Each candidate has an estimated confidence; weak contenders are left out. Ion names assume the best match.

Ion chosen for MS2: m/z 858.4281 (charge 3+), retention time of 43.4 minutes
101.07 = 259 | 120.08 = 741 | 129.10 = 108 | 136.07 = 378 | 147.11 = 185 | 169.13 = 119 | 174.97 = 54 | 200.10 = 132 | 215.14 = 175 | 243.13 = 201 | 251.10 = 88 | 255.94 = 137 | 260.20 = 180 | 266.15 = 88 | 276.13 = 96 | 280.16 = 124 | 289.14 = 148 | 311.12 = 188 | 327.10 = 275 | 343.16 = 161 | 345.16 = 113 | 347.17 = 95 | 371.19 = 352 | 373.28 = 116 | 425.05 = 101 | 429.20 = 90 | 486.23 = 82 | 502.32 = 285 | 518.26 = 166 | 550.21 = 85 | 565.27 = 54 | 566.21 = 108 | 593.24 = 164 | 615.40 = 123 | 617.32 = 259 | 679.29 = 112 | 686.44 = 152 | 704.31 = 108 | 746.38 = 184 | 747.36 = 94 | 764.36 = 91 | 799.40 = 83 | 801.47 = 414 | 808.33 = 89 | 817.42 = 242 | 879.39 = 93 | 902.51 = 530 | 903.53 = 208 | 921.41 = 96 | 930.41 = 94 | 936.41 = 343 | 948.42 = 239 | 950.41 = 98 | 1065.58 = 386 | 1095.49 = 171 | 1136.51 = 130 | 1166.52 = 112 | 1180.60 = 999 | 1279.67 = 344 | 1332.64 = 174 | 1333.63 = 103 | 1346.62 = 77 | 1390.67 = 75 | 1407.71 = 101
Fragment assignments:
| m/z | ion |
|---|---|
| 147.11 | y1 |
| 260.20 | y2 |
| 373.28 | y3 |
| 502.32 | y4 |
| 615.40 | y5 |
| 686.44 | y6 |
| 801.47 | y7 |
| 902.51 | y8 |
| 1065.58 | y9 |
| 1180.60 | y10 |
| 1279.67 | y11 |
| 1407.71 | y12 |
| 243.13 | b2 |
| 371.19 | b3 |
| 518.26 | b4 |
| 617.32 | b5 |
| 746.38 | b6 |
| 948.42 | b8 |
| 1095.49 | b9 |
| 1166.52 | b10 |
| 129.10 | y1-H2O |
| 930.41 | b8-H2O |
| 215.14 | a2 |
| 200.10 | internal AQ |
| 276.13 | internal QF |
| 343.16 | internal QVD |
| 347.17 | internal FAQ |
| 429.20 | internal DAIE |
| 101.07 | imm Q |
| 120.08 | imm F |
| 136.07 | imm Y |
Ranking:
1) LEQFVESDFAQVDYTDAIEILK 99%
Elemental formula: C117H177N25O40
Monoisotopic mass: 2572.2585 Da
Precursor error: +1.6 ppm
Intensity explained: 65%
Backbone bonds with an ion: 19 of 21
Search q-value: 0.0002
Protein match: Asparagine--tRNA ligase (asnS, Q9KSF9)
Species: Vibrio cholerae
Order not fixed by the main ion series: L1-E2, S7-D8

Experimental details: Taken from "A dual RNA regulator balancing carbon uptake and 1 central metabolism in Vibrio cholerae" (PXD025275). Species of origin: Vibrio cholerae O1 biovar El Tor str. N16961. Conditions of this sample: material: cell lysate immunoprecipitate; genotype: wild type with SPA-tagged vcdP over-expression plasmid; treatment: anti-FLAG pull-down; medium: LB; time: mid-log phase. Protease: trypsin. How were the spectra acquired? On Q Exactive Plus, using HCD.